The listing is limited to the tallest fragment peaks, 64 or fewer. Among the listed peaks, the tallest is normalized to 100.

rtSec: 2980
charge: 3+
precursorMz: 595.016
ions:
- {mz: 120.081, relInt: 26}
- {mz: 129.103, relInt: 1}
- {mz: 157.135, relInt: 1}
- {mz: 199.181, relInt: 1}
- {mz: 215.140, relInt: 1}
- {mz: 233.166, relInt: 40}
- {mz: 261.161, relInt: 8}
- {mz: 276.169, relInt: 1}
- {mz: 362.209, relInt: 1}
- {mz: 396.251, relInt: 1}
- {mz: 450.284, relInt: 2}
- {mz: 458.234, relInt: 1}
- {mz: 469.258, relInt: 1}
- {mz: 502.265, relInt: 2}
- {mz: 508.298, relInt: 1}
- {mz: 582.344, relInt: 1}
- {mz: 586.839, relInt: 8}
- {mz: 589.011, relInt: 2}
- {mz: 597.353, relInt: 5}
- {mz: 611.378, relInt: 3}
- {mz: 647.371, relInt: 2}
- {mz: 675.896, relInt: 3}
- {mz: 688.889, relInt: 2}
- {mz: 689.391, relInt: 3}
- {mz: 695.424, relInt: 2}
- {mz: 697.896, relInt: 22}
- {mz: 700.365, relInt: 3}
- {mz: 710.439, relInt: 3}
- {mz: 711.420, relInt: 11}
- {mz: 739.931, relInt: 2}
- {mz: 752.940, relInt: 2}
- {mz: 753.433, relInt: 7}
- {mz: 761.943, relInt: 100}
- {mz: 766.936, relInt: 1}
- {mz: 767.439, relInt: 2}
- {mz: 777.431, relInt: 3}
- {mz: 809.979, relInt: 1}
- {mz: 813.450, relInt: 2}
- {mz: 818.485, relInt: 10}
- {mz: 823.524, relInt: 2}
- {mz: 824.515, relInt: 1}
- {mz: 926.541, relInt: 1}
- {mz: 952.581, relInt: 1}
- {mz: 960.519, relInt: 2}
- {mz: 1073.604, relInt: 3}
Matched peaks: y12++ = 761.94; a2 = 233.17; imm F = 120.08; y11++ = 711.42; y13++ = 818.49; b2 = 261.16; y12-NH3++ = 753.43; y4 = 597.35; y5 = 710.44; y10++ = 675.90; y9++ = 611.38; b9 = 1073.60; y12-H2O++ = 752.94; b8 = 960.52; y6 = 823.52; prec-H2O+++ = 589.01; y3 = 450.28; internal IT = 215.14; y1-H2O = 129.10; internal TAER = 458.23; y12+++ = 508.30; y13-NH3++ = 809.98; b3 = 362.21
Best candidate: FITAERIELLFFRK
Match confidence: secure, 99%
Modified residues: none; Formula: C86H135N21O20; Theoretical neutral mass: 1782.0192 Da; Protein match: Photoreceptor-specific nuclear receptor (NR2E3, Q9Y5X4); Observed mass: 1782.026 Da; Order not shown by the fragments: R6-E8, F12-K14

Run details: The sample was prepared from Homo sapiens. Enzymatic digestion was performed using trypsin. Note that fragmentation was by HCD.